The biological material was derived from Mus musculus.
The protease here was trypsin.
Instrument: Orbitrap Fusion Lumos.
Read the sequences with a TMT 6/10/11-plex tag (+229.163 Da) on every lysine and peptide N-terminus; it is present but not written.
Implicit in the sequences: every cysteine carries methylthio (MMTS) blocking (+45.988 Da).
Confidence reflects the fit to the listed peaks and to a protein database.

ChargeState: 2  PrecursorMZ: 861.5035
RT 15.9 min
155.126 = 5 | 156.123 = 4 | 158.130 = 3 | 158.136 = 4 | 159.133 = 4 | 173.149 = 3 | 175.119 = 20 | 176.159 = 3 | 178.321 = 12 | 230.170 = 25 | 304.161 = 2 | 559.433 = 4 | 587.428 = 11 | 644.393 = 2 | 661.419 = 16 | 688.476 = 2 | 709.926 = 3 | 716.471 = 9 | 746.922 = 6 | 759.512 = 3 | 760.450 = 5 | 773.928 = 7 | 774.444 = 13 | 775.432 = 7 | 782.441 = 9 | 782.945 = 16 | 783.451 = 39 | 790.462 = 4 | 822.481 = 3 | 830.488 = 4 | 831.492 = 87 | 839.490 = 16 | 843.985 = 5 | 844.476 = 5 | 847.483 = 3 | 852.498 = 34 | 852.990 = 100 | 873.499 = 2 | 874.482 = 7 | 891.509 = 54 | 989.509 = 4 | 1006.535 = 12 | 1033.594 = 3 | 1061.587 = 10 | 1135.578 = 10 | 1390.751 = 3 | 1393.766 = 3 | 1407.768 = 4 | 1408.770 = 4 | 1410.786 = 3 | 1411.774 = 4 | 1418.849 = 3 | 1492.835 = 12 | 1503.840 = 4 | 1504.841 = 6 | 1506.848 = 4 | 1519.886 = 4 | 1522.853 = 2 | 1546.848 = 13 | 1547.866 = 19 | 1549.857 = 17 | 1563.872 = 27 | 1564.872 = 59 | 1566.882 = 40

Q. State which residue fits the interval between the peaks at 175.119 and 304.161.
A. The spacing comes out at 129.042. That corresponds to glutamate (E), residue mass 129.043.

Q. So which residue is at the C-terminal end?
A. Arginine [R].

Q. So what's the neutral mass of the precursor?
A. Mass (neutral) 1720.992 Da, computed as (m/z − 1.00728) × 2.

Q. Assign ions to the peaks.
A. 175.119 = y1, 304.161 = y2, 661.419 = y3, 790.462 = y4, 891.509 = y5, 1006.535 = y6, 1135.578 = y7, 587.428 = b1, 716.471 = b2, 831.492 = b3, 1061.587 = b5, 1418.849 = b6, 709.926 = b6++, 774.444 = b7++, 644.393 = y3-NH3, 873.499 = y5-H2O, 874.482 = y5-NH3, 989.509 = y6-NH3, 559.433 = a1, 688.476 = a2, 1033.594 = a5, 852.498 = prec-H2O++, 852.990 = prec-NH3++, 230.170 = whole tag

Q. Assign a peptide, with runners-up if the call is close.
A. KEDTEKER
Confidence: almost certain, 99%

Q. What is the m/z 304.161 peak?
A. The ion y2 gives the peak at m/z 304.161; it corresponds to the last 2 residues (ER), charge 1+.

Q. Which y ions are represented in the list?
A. y1, y2, y3, y4, y5, y6 and y7.

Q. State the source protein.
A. Troponin I, slow skeletal muscle (Tnni1, Q9WUZ5), residues 147 to 154 (shared; other genes: 1).

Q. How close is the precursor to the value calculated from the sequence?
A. Computed m/z 861.5037, giving -0.2 ppm error.